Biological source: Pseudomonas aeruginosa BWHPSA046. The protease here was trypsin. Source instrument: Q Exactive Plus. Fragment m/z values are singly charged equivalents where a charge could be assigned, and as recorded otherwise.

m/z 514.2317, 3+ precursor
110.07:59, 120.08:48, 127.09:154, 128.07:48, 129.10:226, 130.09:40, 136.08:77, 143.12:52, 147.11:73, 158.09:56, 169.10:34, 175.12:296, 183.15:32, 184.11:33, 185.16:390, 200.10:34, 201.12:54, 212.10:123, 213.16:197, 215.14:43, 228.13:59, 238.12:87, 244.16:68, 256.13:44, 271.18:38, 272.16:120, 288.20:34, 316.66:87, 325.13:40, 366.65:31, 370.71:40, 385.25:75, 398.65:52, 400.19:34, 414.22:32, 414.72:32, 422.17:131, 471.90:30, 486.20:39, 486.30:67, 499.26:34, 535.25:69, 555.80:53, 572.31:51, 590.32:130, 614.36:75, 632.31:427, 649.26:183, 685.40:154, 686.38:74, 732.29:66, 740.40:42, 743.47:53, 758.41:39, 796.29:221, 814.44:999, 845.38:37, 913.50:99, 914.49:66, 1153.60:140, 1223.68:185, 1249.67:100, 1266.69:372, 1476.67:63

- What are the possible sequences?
  M[Oxidation]RTEDM[Oxidation]LPIC[Carbamidomethyl]DK
Probability correct: 0.99

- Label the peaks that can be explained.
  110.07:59 ?, 120.08:48 ?, 127.09:154 ?, 128.07:48 ?, 129.10:226 y(1)-18, 130.09:40 y(1)-17, 136.08:77 ?, 143.12:52 ?, 147.11:73 y(1), 158.09:56 ?, 169.10:34 ?, 175.12:296 ?, 183.15:32 ?, 184.11:33 ?, 185.16:390 ?, 200.10:34 ?, 201.12:54 ?, 212.10:123 ?, 213.16:197 ?, 215.14:43 ?, 228.13:59 ?, 238.12:87 ?, 244.16:68 ?, 256.13:44 ?, 271.18:38 ?, 272.16:120 ?, 288.20:34 ?, 316.66:87 y(5)^2, 325.13:40 b(5)^2, 366.65:31 ?, 370.71:40 ?, 385.25:75 ?, 398.65:52 b(6)^2, 400.19:34 ?, 414.22:32 ?, 414.72:32 ?, 422.17:131 y(3), 471.90:30 ?, 486.20:39 ?, 486.30:67 ?, 499.26:34 ?, 535.25:69 y(4), 555.80:53 ?, 572.31:51 ?, 590.32:130 ?, 614.36:75 ?, 632.31:427 y(5), 649.26:183 b(5), 685.40:154 ?, 686.38:74 ?, 732.29:66 b(6)-64, 740.40:42 ?, 743.47:53 ?, 758.41:39 ?, 796.29:221 b(6), 814.44:999 ?, 845.38:37 b(7)-64, 913.50:99 ?, 914.49:66 ?, 1153.60:140 ?, 1223.68:185 ?, 1249.67:100 ?, 1266.69:372 ?, 1476.67:63 ?

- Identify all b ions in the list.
  b5 and b6.

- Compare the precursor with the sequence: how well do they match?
  That is an error of +0.1 ppm, since the calculated m/z is 514.2317.